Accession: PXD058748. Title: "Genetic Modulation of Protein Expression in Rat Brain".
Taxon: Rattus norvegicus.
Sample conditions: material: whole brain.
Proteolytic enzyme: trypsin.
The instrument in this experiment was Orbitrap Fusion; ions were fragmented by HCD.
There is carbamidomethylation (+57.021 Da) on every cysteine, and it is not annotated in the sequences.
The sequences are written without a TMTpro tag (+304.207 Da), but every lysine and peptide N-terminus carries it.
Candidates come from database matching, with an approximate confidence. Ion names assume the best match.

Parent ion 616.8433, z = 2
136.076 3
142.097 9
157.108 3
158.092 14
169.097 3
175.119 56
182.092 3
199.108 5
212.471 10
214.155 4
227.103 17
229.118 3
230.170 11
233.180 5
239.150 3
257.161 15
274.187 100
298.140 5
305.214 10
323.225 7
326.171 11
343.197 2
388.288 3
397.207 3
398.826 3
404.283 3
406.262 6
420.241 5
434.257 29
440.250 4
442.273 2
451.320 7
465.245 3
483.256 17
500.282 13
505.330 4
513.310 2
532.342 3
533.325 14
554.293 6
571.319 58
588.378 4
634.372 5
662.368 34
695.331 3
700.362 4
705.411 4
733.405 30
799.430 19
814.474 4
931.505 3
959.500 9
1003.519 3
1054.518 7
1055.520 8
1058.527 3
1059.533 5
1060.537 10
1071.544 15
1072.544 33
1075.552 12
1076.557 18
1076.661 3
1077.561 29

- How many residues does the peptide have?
  The peptide has 8 residues.

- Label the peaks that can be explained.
  - 175.119: y(1)
- 274.187: y(2)
- 500.282: y(4)
- 571.319: y(5)
- 700.362: y(6)
- 799.430: y(7)
- 434.257: b(1)
- 533.325: b(2)
- 662.368: b(3)
- 733.405: b(4)
- 959.500: b(6)
- 157.108: y(1)-H2O
- 158.092: y(1)-NH3
- 257.161: y(2)-NH3
- 483.256: y(4)-NH3
- 554.293: y(5)-NH3
- 406.262: a(1)
- 505.330: a(2)
- 634.372: a(3)
- 705.411: a(4)
- 931.505: a(6)
- 169.097: int. AP
- 199.108: int. PE-CO
- 227.103: int. PE
- 229.118: int. VE
- 298.140: int. EAP
- 326.171: int. PEV
- 397.207: int. VEAP
- 305.214: intact tag

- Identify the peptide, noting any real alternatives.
  EVEAPEVR
ID confidence: almost certain

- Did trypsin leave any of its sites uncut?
  No missed cleavages.

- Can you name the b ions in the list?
  b1, b2, b3, b4 and b6.

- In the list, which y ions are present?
  y1, y2, y4, y5, y6 and y7.

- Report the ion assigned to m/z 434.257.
  The annotation at m/z 434.257 is b(1), which stands for the first residue (E), charge 1+.